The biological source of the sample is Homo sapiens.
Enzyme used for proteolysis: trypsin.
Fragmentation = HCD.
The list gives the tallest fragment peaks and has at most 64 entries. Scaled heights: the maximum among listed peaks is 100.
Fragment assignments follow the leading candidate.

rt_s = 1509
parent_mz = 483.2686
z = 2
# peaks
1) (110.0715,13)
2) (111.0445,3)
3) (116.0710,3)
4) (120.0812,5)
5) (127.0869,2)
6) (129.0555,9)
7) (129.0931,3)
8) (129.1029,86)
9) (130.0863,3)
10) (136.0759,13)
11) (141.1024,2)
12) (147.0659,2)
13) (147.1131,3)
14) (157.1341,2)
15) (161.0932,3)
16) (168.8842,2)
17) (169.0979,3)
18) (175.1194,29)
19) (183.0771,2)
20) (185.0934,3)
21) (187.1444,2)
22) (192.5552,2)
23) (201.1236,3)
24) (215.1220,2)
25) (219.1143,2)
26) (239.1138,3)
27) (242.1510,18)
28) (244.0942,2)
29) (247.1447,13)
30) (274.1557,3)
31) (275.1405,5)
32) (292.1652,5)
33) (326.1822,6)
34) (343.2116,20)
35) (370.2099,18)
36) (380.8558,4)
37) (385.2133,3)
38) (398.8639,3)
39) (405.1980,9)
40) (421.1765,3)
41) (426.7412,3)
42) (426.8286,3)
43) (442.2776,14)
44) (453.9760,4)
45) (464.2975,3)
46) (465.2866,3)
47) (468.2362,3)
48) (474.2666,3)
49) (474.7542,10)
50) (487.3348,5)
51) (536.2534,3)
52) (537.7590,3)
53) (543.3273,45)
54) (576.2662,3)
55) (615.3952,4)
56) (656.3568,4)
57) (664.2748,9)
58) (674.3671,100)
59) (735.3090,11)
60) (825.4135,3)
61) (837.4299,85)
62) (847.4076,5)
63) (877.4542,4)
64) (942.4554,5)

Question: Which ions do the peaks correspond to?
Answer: [(175.1194, "y1"), (343.2116, "y3"), (442.2776, "y4"), (543.3273, "y5"), (674.3671, "y6"), (837.4299, "y7"), (292.1652, "b2"), (326.1822, "y3-NH3"), (656.3568, "y6-H2O"), (274.1557, "b2-H2O"), (275.1405, "b2-NH3"), (405.1980, "b3-H2O"), (474.2666, "parent-H2O^2+"), (474.7542, "parent-NH3^2+"), (141.1024, "int PA-CO"), (169.0979, "int PA"), (201.1236, "int TV"), (136.0759, "immonium Y")]

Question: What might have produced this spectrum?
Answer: KYMTVPAR
Confidence: 0.99

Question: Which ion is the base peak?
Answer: Peak m/z 674.3671 -> y6: the last 6 residues (MTVPAR), charge 1+.

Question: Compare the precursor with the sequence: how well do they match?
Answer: theoretical_mz=483.2655; error=+6.4 ppm.

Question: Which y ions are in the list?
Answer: y1, y3, y4, y5, y6 and y7.